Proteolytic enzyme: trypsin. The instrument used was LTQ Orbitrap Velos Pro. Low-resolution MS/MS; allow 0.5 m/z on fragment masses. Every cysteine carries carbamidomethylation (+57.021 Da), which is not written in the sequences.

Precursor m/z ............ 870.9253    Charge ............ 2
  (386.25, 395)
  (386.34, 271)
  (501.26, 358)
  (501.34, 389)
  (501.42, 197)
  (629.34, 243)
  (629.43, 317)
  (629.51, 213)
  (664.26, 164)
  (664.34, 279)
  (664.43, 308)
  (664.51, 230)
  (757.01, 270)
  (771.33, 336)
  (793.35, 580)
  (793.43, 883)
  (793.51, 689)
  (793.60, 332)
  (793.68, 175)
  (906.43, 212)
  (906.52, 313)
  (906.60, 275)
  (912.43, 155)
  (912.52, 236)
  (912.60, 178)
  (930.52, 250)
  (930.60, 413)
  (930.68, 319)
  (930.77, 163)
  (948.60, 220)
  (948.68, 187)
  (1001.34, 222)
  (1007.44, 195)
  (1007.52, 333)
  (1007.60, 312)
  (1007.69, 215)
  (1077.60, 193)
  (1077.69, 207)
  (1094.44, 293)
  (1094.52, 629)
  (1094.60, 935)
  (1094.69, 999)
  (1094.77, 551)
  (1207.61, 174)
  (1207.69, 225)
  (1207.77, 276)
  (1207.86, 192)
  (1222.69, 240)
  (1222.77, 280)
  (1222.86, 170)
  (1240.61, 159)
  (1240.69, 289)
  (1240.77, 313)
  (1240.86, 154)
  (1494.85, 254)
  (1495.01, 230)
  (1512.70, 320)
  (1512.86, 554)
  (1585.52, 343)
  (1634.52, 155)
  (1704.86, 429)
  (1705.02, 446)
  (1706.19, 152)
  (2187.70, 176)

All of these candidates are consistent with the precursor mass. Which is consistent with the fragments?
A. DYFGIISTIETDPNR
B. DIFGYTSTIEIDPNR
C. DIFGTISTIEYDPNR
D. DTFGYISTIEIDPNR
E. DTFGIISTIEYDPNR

The answer is DIFGTISTIEYDPNR, option C. b and y ions matched in the spectrum: 4 for A, 5 for B, 13 for C, 3 for D and 11 for E.

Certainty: very high, 99%
Labelled peaks: 386.25 = y3, 501.34 = y4, 629.43 = b6-H2O, 664.43 = y5, 757.01 = y13++, 793.43 = y6, 906.52 = y7, 930.60 = b9-H2O, 948.60 = b9, 1007.52 = y8, 1077.69 = b10, 1094.69 = y9, 1207.77 = y10, 1222.77 = b11-H2O, 1240.77 = b11, 1494.85 = y13-H2O, 1512.86 = y13